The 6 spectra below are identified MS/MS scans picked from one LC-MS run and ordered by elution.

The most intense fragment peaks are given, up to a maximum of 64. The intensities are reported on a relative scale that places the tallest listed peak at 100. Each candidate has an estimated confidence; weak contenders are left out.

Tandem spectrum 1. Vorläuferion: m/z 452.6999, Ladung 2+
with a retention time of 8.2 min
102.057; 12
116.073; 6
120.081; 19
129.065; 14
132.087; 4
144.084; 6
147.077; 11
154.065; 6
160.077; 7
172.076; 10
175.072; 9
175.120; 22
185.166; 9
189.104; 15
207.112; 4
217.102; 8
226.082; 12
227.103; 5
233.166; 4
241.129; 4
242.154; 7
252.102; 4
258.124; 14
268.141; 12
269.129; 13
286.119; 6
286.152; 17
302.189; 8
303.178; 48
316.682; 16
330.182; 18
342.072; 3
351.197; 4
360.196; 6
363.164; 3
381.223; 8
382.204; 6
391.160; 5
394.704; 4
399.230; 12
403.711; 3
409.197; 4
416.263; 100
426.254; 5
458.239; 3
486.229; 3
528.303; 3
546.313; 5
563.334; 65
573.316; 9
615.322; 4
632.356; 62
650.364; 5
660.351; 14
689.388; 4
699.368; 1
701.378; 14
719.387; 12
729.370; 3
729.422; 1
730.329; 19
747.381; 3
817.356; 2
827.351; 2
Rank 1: SSS[+79.9663]FLQR
Match probability: 99%
Molecular formula: C35H58N11O15P | Precursor error: +0.1 ppm | Order taken from the database: none
Ion assignments:
102.057; 12 "none"
116.073; 6 "none"
120.081; 19 "immonium F"
129.065; 14 "none"
132.087; 4 "none"
144.084; 6 "none"
147.077; 11 "a2"
154.065; 6 "none"
160.077; 7 "none"
172.076; 10 "none"
175.072; 9 "b2"
175.120; 22 "y1"
185.166; 9 "none"
189.104; 15 "none"
207.112; 4 "none"
217.102; 8 "none"
226.082; 12 "none"
227.103; 5 "none"
233.166; 4 "none"
241.129; 4 "none"
242.154; 7 "none"
252.102; 4 "none"
258.124; 14 "none"
268.141; 12 "none"
269.129; 13 "none"
286.119; 6 "none"
286.152; 17 "y2-17"
302.189; 8 "none"
303.178; 48 "y2"
316.682; 16 "y5-98^2"
330.182; 18 "none"
342.072; 3 "b3"
351.197; 4 "none"
360.196; 6 "y6-98^2"
363.164; 3 "none"
381.223; 8 "none"
382.204; 6 "none"
391.160; 5 "b4-98"
394.704; 4 "none"
399.230; 12 "y3-17"
403.711; 3 "p-98^2"
409.197; 4 "none"
416.263; 100 "y3"
426.254; 5 "none"
458.239; 3 "none"
486.229; 3 "none"
528.303; 3 "none"
546.313; 5 "y4-17"
563.334; 65 "y4"
573.316; 9 "none"
615.322; 4 "none"
632.356; 62 "y5-98"
650.364; 5 "none"
660.351; 14 "none"
689.388; 4 "none"
699.368; 1 "none"
701.378; 14 "none"
719.387; 12 "y6-98"
729.370; 3 "none"
729.422; 1 "none"
730.329; 19 "y5"
747.381; 3 "none"
817.356; 2 "y6"
827.351; 2 "none"

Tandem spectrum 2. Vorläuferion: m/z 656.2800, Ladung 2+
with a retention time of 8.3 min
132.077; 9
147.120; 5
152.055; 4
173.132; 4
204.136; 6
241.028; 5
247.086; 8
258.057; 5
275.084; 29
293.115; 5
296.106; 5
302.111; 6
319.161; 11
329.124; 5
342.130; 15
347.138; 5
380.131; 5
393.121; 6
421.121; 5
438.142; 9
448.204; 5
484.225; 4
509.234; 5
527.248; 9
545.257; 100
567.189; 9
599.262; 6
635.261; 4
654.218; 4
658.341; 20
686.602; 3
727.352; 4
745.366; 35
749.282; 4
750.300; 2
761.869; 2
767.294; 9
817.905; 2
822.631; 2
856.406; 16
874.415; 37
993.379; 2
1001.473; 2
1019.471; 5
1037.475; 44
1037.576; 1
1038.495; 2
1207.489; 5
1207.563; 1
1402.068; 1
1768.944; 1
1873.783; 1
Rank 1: NC[+57.0215]YESLPEDGK
Match probability: 99%
Molecular formula: C54H82N14O22S | Precursor error: +0.4 ppm | Order taken from the database: G10-K11
Ion assignments:
132.077; 9 "none"
147.120; 5 "none"
152.055; 4 "none"
173.132; 4 "none"
204.136; 6 "y2"
241.028; 5 "none"
247.086; 8 "a2"
258.057; 5 "b2-17"
275.084; 29 "b2"
293.115; 5 "int(YE)"
296.106; 5 "none"
302.111; 6 "none"
319.161; 11 "y3"
329.124; 5 "none"
342.130; 15 "int(PED)"
347.138; 5 "none"
380.131; 5 "none"
393.121; 6 "none"
421.121; 5 "b3-17"
438.142; 9 "b3"
448.204; 5 "y4"
484.225; 4 "none"
509.234; 5 "none"
527.248; 9 "y5-18"
545.257; 100 "y5"
567.189; 9 "b4"
599.262; 6 "y10^2"
635.261; 4 "none"
654.218; 4 "b5"
658.341; 20 "y6"
686.602; 3 "none"
727.352; 4 "y7-18"
745.366; 35 "y7"
749.282; 4 "b6-18"
750.300; 2 "none"
761.869; 2 "none"
767.294; 9 "b6"
817.905; 2 "none"
822.631; 2 "none"
856.406; 16 "y8-18"
874.415; 37 "y8"
993.379; 2 "b8"
1001.473; 2 "none"
1019.471; 5 "y9-18"
1037.475; 44 "y9"
1037.576; 1 "none"
1038.495; 2 "none"
1207.489; 5 "none"
1207.563; 1 "none"
1402.068; 1 "none"
1768.944; 1 "none"
1873.783; 1 "none"

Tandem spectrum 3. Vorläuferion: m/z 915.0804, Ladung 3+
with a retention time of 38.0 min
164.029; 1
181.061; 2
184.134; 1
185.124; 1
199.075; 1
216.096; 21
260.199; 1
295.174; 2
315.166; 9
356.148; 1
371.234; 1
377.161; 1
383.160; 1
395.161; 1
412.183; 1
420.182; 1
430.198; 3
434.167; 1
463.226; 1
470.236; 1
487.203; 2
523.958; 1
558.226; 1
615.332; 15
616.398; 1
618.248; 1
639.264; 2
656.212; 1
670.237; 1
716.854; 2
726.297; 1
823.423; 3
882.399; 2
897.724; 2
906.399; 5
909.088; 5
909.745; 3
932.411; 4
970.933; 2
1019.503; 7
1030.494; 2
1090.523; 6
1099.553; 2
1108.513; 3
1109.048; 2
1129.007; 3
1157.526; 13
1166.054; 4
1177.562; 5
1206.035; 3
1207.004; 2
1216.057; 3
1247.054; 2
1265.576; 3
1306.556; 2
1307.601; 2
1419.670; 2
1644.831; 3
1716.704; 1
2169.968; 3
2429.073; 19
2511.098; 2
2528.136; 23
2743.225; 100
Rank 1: SQVDGSTEQS[+79.9663]PKLESASSTEPEELK
Match probability: 85%
Alternatives: SQVDGS[+79.9663]TEQSPKLESASSTEPEELK - 5%; SQVDGST[+79.9663]EQSPKLESASSTEPEELK - 5%
Localization is not certain.
Molecular formula: C109H180N29O51P | Precursor error: +2.7 ppm | Order taken from the database: S1-Q2, T7-Q9, P11-K12, L13-E14, S18-E20, P21-E23, L24-K25
Ion assignments for the leading candidate:
164.029; 1 "none"
181.061; 2 "none"
184.134; 1 "none"
185.124; 1 "none"
199.075; 1 "b2-17"
216.096; 21 "b2"
260.199; 1 "y2"
295.174; 2 "none"
315.166; 9 "b3"
356.148; 1 "int(EPE)"
371.234; 1 "y3-18"
377.161; 1 "none"
383.160; 1 "none"
395.161; 1 "none"
412.183; 1 "b4-18"
420.182; 1 "none"
430.198; 3 "b4"
434.167; 1 "none"
463.226; 1 "none"
470.236; 1 "none"
487.203; 2 "none"
523.958; 1 "none"
558.226; 1 "none"
615.332; 15 "y5"
616.398; 1 "none"
618.248; 1 "none"
639.264; 2 "none"
656.212; 1 "none"
670.237; 1 "none"
716.854; 2 "none"
726.297; 1 "none"
823.423; 3 "none"
882.399; 2 "none"
897.724; 2 "none"
906.399; 5 "b17^2"
909.088; 5 "p-18^3"
909.745; 3 "none"
932.411; 4 "b9"
970.933; 2 "none"
1019.503; 7 "y9"
1030.494; 2 "none"
1090.523; 6 "y10"
1099.553; 2 "none"
1108.513; 3 "y21-98^2"
1109.048; 2 "none"
1129.007; 3 "y20^2"
1157.526; 13 "y21^2"
1166.054; 4 "y22-98^2"
1177.562; 5 "y11"
1206.035; 3 "y22-18^2"
1207.004; 2 "none"
1216.057; 3 "none"
1247.054; 2 "none"
1265.576; 3 "none"
1306.556; 2 "b12-18"
1307.601; 2 "none"
1419.670; 2 "y13"
1644.831; 3 "y15"
1716.704; 1 "none"
2169.968; 3 "y19"
2429.073; 19 "y22"
2511.098; 2 "y23-17"
2528.136; 23 "y23"
2743.225; 100 "p"

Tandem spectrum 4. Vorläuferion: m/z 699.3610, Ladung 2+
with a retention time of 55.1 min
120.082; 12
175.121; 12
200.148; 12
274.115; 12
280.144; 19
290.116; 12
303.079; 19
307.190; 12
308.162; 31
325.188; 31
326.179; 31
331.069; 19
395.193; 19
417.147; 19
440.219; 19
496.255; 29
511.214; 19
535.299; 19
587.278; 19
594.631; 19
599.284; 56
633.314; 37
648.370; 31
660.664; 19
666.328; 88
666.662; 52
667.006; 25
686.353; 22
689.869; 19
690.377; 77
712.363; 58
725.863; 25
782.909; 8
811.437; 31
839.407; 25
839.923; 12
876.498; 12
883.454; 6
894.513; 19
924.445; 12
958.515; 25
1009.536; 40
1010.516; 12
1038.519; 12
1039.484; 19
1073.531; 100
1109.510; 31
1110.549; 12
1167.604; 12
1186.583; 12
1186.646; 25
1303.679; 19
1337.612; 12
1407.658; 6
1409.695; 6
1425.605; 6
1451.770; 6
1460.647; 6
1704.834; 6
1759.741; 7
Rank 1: NPIDFVLGFM[+15.9949]TK
Match probability: 99%
Molecular formula: C65H100N14O18S | Precursor error: +1.0 ppm | Order taken from the database: N1-I3, G8-F9, M10-K12
Ion assignments:
120.082; 12 "immonium F"
175.121; 12 "none"
200.148; 12 "none"
274.115; 12 "none"
280.144; 19 "none"
290.116; 12 "none"
303.079; 19 "none"
307.190; 12 "none"
308.162; 31 "b3-17"
325.188; 31 "b3"
326.179; 31 "none"
331.069; 19 "none"
395.193; 19 "y3"
417.147; 19 "none"
440.219; 19 "b4"
496.255; 29 "none"
511.214; 19 "none"
535.299; 19 "none"
587.278; 19 "b5"
594.631; 19 "none"
599.284; 56 "y5"
633.314; 37 "none"
648.370; 31 "y6-64"
660.664; 19 "none"
666.328; 88 "none"
666.662; 52 "none"
667.006; 25 "none"
686.353; 22 "b6"
689.869; 19 "none"
690.377; 77 "none"
712.363; 58 "y6"
725.863; 25 "none"
782.909; 8 "none"
811.437; 31 "y7"
839.407; 25 "none"
839.923; 12 "none"
876.498; 12 "none"
883.454; 6 "none"
894.513; 19 "none"
924.445; 12 "none"
958.515; 25 "y8"
1009.536; 40 "y9-64"
1010.516; 12 "none"
1038.519; 12 "none"
1039.484; 19 "none"
1073.531; 100 "y9"
1109.510; 31 "none"
1110.549; 12 "none"
1167.604; 12 "none"
1186.583; 12 "none"
1186.646; 25 "none"
1303.679; 19 "none"
1337.612; 12 "none"
1407.658; 6 "none"
1409.695; 6 "none"
1425.605; 6 "none"
1451.770; 6 "none"
1460.647; 6 "none"
1704.834; 6 "none"
1759.741; 7 "none"

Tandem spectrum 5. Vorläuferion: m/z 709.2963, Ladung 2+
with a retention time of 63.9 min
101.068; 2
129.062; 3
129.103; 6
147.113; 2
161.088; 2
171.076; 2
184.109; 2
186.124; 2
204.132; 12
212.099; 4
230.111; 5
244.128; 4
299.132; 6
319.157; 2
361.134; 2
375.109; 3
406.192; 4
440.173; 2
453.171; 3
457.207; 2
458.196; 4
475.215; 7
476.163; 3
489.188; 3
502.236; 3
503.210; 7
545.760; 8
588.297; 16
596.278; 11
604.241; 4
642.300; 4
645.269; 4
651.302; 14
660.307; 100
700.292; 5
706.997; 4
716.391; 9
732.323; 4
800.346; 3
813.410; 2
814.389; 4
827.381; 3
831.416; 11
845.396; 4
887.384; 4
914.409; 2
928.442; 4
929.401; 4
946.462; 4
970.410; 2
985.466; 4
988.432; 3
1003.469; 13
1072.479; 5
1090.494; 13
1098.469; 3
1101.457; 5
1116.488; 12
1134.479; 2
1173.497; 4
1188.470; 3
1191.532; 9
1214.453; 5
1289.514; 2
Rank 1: GATSGDDKLS[+79.9663]SDGK
Match probability: 95%
Molecular formula: C52H89N16O28P | Precursor error: +0.7 ppm | Order taken from the database: G1-A2, G5-D6, D7-K8
Ion assignments:
101.068; 2 "none"
129.062; 3 "none"
129.103; 6 "y1-18"
147.113; 2 "y1"
161.088; 2 "none"
171.076; 2 "none"
184.109; 2 "none"
186.124; 2 "y2-18"
204.132; 12 "y2"
212.099; 4 "b3-18"
230.111; 5 "b3"
244.128; 4 "int(DK)"
299.132; 6 "b4-18"
319.157; 2 "y3"
361.134; 2 "int(TSGD)"
375.109; 3 "none"
406.192; 4 "y4"
440.173; 2 "none"
453.171; 3 "none"
457.207; 2 "none"
458.196; 4 "none"
475.215; 7 "y5-98"
476.163; 3 "none"
489.188; 3 "b6"
502.236; 3 "y10-98^2"
503.210; 7 "none"
545.760; 8 "y11-98^2"
588.297; 16 "y6-98"
596.278; 11 "y12-98^2"
604.241; 4 "none"
642.300; 4 "none"
645.269; 4 "y12^2"
651.302; 14 "none"
660.307; 100 "p-98^2"
700.292; 5 "p-18^2"
706.997; 4 "none"
716.391; 9 "y7-98"
732.323; 4 "b8"
800.346; 3 "none"
813.410; 2 "none"
814.389; 4 "none"
827.381; 3 "b9-18"
831.416; 11 "y8-98"
845.396; 4 "b9"
887.384; 4 "none"
914.409; 2 "b10-98"
928.442; 4 "none"
929.401; 4 "y8"
946.462; 4 "y9-98"
970.410; 2 "none"
985.466; 4 "none"
988.432; 3 "none"
1003.469; 13 "y10-98"
1072.479; 5 "none"
1090.494; 13 "y11-98"
1098.469; 3 "none"
1101.457; 5 "y10"
1116.488; 12 "b12-98"
1134.479; 2 "none"
1173.497; 4 "b13-98"
1188.470; 3 "y11"
1191.532; 9 "y12-98"
1214.453; 5 "b12"
1289.514; 2 "y12"

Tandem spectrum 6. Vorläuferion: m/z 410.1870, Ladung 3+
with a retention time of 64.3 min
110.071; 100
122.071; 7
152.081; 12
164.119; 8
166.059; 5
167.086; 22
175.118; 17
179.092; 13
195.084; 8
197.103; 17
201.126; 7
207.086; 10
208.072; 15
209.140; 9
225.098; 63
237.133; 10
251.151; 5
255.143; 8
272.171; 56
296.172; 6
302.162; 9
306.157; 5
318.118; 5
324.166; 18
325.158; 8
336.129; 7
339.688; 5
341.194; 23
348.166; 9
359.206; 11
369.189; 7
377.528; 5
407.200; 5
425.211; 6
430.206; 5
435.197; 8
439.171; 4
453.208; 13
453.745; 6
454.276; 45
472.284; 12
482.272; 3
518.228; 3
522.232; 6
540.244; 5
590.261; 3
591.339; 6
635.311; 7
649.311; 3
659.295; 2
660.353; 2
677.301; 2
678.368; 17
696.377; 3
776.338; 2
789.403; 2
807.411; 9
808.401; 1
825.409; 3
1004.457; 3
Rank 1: SHVESHIS[+79.9663]PR
Match probability: 99%
Molecular formula: C48H78N17O19P | Precursor error: -0.5 ppm | Order taken from the database: S1-H2
Ion assignments:
110.071; 100 "immonium H"
122.071; 7 "none"
152.081; 12 "none"
164.119; 8 "none"
166.059; 5 "none"
167.086; 22 "none"
175.118; 17 "y1"
179.092; 13 "none"
195.084; 8 "none"
197.103; 17 "a2"
201.126; 7 "none"
207.086; 10 "b2-18"
208.072; 15 "none"
209.140; 9 "int(HV-28)"
225.098; 63 "b2"
237.133; 10 "int(HV)"
251.151; 5 "int(HI)"
255.143; 8 "y2-17"
272.171; 56 "y2"
296.172; 6 "a3"
302.162; 9 "none"
306.157; 5 "b3-18"
318.118; 5 "none"
324.166; 18 "b3"
325.158; 8 "none"
336.129; 7 "none"
339.688; 5 "y6-98^2"
341.194; 23 "y3-98"
348.166; 9 "none"
359.206; 11 "none"
369.189; 7 "none"
377.528; 5 "p-98^3"
407.200; 5 "none"
425.211; 6 "a4"
430.206; 5 "b8-98^2"
435.197; 8 "b4-18"
439.171; 4 "y3"
453.208; 13 "b4"
453.745; 6 "y8-98^2"
454.276; 45 "y4-98"
472.284; 12 "none"
482.272; 3 "none"
518.228; 3 "none"
522.232; 6 "b5-18"
540.244; 5 "b5"
590.261; 3 "none"
591.339; 6 "y5-98"
635.311; 7 "none"
649.311; 3 "none"
659.295; 2 "b6-18"
660.353; 2 "none"
677.301; 2 "b6"
678.368; 17 "y6-98"
696.377; 3 "none"
776.338; 2 "y6"
789.403; 2 "none"
807.411; 9 "y7-98"
808.401; 1 "none"
825.409; 3 "none"
1004.457; 3 "y8"

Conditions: The sample was sourced from Arabidopsis thaliana. For digestion, trypsin was used. Spectrometer: TripleTOF 5600.